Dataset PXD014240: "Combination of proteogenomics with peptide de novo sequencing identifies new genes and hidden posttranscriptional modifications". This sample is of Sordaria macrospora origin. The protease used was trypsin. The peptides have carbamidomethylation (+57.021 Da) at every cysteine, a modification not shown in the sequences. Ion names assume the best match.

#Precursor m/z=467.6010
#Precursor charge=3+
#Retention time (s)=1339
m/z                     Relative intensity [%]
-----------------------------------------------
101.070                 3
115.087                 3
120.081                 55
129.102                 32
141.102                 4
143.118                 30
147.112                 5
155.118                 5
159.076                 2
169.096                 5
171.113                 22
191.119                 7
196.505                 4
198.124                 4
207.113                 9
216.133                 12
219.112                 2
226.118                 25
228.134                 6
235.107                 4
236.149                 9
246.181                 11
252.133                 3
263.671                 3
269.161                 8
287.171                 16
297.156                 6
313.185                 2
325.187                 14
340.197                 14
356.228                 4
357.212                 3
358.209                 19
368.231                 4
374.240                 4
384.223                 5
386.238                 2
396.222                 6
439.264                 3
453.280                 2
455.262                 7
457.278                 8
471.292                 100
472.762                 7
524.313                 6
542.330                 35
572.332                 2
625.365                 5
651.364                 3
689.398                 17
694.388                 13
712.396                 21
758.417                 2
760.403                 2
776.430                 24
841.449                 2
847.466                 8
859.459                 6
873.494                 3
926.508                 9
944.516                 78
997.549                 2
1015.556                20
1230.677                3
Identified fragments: 147.112 = y1 | 246.181 = y2 | 374.240 = y3 | 471.292 = y4 | 236.149 = y4^2 | 542.330 = y5 | 689.398 = y6 | 776.430 = y7 | 847.466 = y8 | 944.516 = y9 | 472.762 = y9^2 | 1015.556 = y10 | 572.332 = y11^2 | 1230.677 = y12 | 651.364 = y13^2 | 171.113 = b2 | 386.238 = b4 | 457.278 = b5 | 625.365 = b7 | 313.185 = b7^2 | 712.396 = b8 | 859.459 = b9 | 129.102 = y1-H2O | 356.228 = y3-H2O | 357.212 = y3-NH3 | 453.280 = y4-H2O | 758.417 = y7-H2O | 926.508 = y9-H2O | 997.549 = y10-H2O | 368.231 = b4-H2O | 439.264 = b5-H2O | 694.388 = b8-H2O | 841.449 = b9-H2O | 143.118 = a2 | 141.102 = int AP-CO | 159.076 = int AS | 169.096 = int AP | 191.119 = int FA-CO | 198.124 = int PQ-CO | 207.113 = int SF-CO | 216.133 = int SK | 219.112 = int FA | 226.118 = int PQ | 228.134 = int QV | 235.107 = int SF | 269.161 = int ASK-H2O | 287.171 = int ASK | 297.156 = int APQ | 325.187 = int PQV | 358.209 = int ASKA | 384.223 = int SKAP | 396.222 = int APQV | 101.070 = imm Q | 120.081 = imm F
First choice: VASKAPASFAPQVK - confident, 99%
PTMs: none
Monoisotopic mass: 1399.7823 Da
Explained intensity: 94%
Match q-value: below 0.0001
Protein match: Protein transport protein SEC31 (SMACR_06728, A0A8S8ZL78)
Protein's organism: Sordaria macrospora
Measured neutral mass: 1399.781 Da
Residues whose order the peaks leave open: none